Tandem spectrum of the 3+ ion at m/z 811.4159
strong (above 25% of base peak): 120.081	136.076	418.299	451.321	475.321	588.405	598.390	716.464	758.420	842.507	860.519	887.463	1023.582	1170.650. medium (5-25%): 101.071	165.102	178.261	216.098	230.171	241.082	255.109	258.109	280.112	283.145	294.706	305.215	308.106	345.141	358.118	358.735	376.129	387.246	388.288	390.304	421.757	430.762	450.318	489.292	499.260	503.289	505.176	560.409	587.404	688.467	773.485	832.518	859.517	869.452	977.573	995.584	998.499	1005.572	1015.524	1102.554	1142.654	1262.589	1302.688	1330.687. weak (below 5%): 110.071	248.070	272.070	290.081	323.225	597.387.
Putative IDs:
1) (tmtpro)-LGIQGSYFC(cam)SQEC(cam)FK(tmtpro) | 0.99
Precursor mass error: +4.0 ppm | Matched intensity: 83% | Backbone bonds with an ion: 14 of 14 | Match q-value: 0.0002 | Source protein: Methionine aminopeptidase 1 (Metap1, Q8BP48)
Fragment ions: [(101.071, "imm Q"), (120.081, "imm F"), (136.076, "imm Y"), (216.098, "internal SQ"), (248.070, "internal C(cam)S"), (258.109, "internal QE"), (272.070, "internal EC(cam)-H2O"), (280.112, "internal FC(cam)-CO"), (290.081, "internal EC(cam)"), (305.215, "intact tag"), (308.106, "internal FC(cam)"), (345.141, "internal SQE"), (358.118, "internal C(cam)SQ-H2O"), (376.129, "internal C(cam)SQ"), (390.304, "a1"), (418.299, "b1"), (451.321, "y1"), (475.321, "b2"), (499.260, "y5-H2O++"), (560.409, "a3"), (588.405, "b3"), (598.390, "y2"), (688.467, "a4"), (716.464, "b4"), (758.420, "y3"), (773.485, "b5"), (832.518, "a6"), (842.507, "b6-H2O"), (860.519, "b6"), (869.452, "y4-H2O"), (887.463, "y4"), (995.584, "a7"), (998.499, "y5-NH3"), (1005.572, "b7-H2O"), (1015.524, "y5"), (1023.582, "b7"), (1102.554, "y6"), (1142.654, "a8"), (1170.650, "b8"), (1262.589, "y7"), (1302.688, "a9"), (1330.687, "b9")]

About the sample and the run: Source species: Mus musculus. Sample conditions: material: heart. Enzymatic digestion was performed using trypsin. Run on Orbitrap Fusion Lumos, fragmented with HCD.